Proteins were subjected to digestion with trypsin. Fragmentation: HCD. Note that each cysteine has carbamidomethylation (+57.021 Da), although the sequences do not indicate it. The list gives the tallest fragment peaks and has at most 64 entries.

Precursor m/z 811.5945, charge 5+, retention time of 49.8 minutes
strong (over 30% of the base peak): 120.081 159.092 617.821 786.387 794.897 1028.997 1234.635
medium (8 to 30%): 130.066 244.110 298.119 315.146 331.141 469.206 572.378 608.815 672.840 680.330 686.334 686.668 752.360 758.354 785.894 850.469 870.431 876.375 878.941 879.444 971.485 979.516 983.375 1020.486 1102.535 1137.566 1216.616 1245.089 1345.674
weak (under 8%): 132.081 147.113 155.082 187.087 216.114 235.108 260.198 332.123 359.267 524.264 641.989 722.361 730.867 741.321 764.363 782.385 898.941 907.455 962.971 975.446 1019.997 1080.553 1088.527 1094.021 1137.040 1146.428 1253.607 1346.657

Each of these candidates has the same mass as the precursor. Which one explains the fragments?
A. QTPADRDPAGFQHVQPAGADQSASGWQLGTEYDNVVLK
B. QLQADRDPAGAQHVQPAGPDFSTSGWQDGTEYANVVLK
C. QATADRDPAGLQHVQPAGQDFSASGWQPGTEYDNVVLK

(C)
Match counts for b and y ions: 8 for A, 5 for B and 18 for C.

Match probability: 0.99
Fragment ions: 120.081 F immonium; 147.113 y1; 155.082 int(PG); 159.092 W immonium; 216.114 int(GW-28); 235.108 int(FS); 244.110 int(GW); 260.198 y2; 315.146 int(WQ); 331.141 int(SGW); 359.267 y3; 469.206 b5-18; 572.378 y5; 608.815 y11-18^2; 617.821 y11^2; 672.840 y12-18^2; 686.334 b20^3; 686.668 b20^3 M+1; 722.361 b14-17^2; 730.867 b14^2; 741.321 b7-17; 764.363 b22^3; 785.894 b15-18^2; 786.387 b15-17^2; 794.897 b15^2; 850.469 y7; 870.431 b17-17^2; 878.941 b17^2; 879.444 b17^2 M+1; 898.941 b18-17^2; 907.455 b18^2; 962.971 b19-17^2; 971.485 b19^2; 979.516 y8; 1019.997 b20-18^2; 1020.486 b20-17^2; 1028.997 b20^2; 1080.553 y9; 1094.021 b21-17^2; 1102.535 b21^2; 1137.040 b22-18^2; 1216.616 y11-18; 1234.635 y11; 1245.089 b25-17^2; 1345.674 y12-17